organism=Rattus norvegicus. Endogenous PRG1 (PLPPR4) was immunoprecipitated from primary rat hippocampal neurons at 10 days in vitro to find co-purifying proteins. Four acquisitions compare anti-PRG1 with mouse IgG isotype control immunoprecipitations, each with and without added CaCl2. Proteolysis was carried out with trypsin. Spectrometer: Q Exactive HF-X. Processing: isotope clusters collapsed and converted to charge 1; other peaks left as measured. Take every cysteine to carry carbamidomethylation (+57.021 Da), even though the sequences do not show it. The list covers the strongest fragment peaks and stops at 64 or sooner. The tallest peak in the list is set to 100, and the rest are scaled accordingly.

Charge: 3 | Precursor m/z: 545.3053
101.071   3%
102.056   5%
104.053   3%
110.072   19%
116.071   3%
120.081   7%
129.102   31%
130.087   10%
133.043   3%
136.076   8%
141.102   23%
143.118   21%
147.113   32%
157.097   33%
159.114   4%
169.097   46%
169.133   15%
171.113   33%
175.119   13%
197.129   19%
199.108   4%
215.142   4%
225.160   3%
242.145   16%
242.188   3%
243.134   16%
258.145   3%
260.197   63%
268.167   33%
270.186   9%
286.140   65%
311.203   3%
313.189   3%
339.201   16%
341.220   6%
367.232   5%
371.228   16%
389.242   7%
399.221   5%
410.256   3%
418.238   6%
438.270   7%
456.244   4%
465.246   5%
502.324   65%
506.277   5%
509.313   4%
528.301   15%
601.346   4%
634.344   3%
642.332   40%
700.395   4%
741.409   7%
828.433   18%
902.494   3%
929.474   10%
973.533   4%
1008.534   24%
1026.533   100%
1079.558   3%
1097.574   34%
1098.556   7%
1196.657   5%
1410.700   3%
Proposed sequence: VPAVAVAPTSVHSSVGR
Probability: 99%
Mods: none
Chemical formula: C71H120N22O22
Mass error: -0.4 ppm
Backbone bonds with an ion: 12 of 16
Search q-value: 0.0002
Residues the ladder does not order: V1-P2, H12-S13, S14-G16
Fragment ions: y10 = 1026.533; int. PTS = 286.140; y6 = 642.332; y11 = 1097.574; b3 = 268.167; y10-H2O = 1008.534; b2 = 197.129; Imm-H = 110.072; y8 = 828.433; int. PAVA = 339.201; a2 = 169.133; y1 = 175.119; y9 = 929.474; y7 = 741.409; b5 = 438.270; y4 = 418.238; int. AVAV = 341.220; y12 = 1196.657; y9^2 = 465.246; b4 = 367.232; int. PAVAVA = 509.313; y9-H2O^2 = 456.244; y11-H2O = 1079.558; y13^2 = 634.344